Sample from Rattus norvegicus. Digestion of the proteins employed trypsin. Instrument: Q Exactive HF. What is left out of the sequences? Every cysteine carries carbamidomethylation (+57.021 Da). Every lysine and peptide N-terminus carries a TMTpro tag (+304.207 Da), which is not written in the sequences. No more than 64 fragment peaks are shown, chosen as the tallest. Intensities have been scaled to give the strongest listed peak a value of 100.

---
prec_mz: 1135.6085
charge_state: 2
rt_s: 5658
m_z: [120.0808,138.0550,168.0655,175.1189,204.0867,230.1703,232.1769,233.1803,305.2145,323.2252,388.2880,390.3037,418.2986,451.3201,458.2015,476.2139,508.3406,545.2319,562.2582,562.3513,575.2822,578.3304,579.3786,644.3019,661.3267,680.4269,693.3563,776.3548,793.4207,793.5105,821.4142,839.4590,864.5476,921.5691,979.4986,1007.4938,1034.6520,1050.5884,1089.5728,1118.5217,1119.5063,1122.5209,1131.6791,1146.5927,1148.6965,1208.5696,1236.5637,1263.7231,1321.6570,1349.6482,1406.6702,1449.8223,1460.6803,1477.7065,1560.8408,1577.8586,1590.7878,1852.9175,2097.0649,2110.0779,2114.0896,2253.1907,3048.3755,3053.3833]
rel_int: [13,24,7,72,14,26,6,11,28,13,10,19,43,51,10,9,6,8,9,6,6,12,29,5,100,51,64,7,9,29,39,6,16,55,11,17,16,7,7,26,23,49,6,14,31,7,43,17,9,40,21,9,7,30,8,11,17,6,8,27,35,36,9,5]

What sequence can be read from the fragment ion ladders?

The neutral mass of the precursor (m/z 1135.6085, 2+) is 2269.202 Da.

We read the y series from the C-terminus, starting from water plus a proton (19.018):
y1 451.3201: +432.3023 = K(+304.21)
y2 579.3786: +128.0585 = Q
y3 680.4269: +101.0483 = T
y4 793.5105: +113.0836 = L/I
y5 864.5476: +71.0371 = A
y6 921.5691: +57.0215 = G
y7 1034.6520: +113.0829 = L/I
y8 1148.6965: +114.0445 = N
y9 1263.7231: +115.0266 = D
y11 1577.8586: +314.1355 = possibly Q + W (order not shown)
y13 1852.9175: +275.0589 = possibly C(+57.02) + D (order not shown)
From the final y ion to the full peptide (MH+): 417.29 = L/I with the terminal +304.21

With a proton (1.007) as the starting point, the b ladder from the N-terminus reads:
b1 418.2986: +417.2913 = L/I with the terminal +304.21
b2 578.3304: +160.0318 = C(+57.02)
b3 693.3563: +115.0259 = D
b4 821.4142: +128.0579 = Q
b5 1007.4938: +186.0796 = W
b6 1122.5209: +115.0271 = D
b7 1236.5637: +114.0428 = N
b8 1349.6482: +113.0845 = L/I
b9 1406.6702: +57.0220 = G
b10 1477.7065: +71.0363 = A
b11 1590.7878: +113.0813 = L/I
From the last b ion to the whole peptide (MH+, less water): 661.41 = unidentified residues

This spectrum was matched to ICDQWDNLGALTQK, which has a computed mass of 2269.202 Da. These steps cannot tell L from I.

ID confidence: 99%
Peak annotations:
* 305.2145 = intact tag
* 390.3037 = a1
* 418.2986 = b1
* 451.3201 = y1
* 562.3513 = y2-NH3
* 578.3304 = b2
* 579.3786 = y2
* 680.4269 = y3
* 693.3563 = b3
* 793.4207 = a4
* 793.5105 = y4
* 821.4142 = b4
* 864.5476 = y5
* 921.5691 = y6
* 979.4986 = a5
* 1007.4938 = b5
* 1034.6520 = y7
* 1122.5209 = b6
* 1131.6791 = y8-NH3
* 1148.6965 = y8
* 1208.5696 = a7
* 1236.5637 = b7
* 1263.7231 = y9
* 1321.6570 = a8
* 1349.6482 = b8
* 1406.6702 = b9
* 1460.6803 = b10-NH3
* 1477.7065 = b10
* 1560.8408 = y11-NH3
* 1577.8586 = y11
* 1590.7878 = b11
* 1852.9175 = y13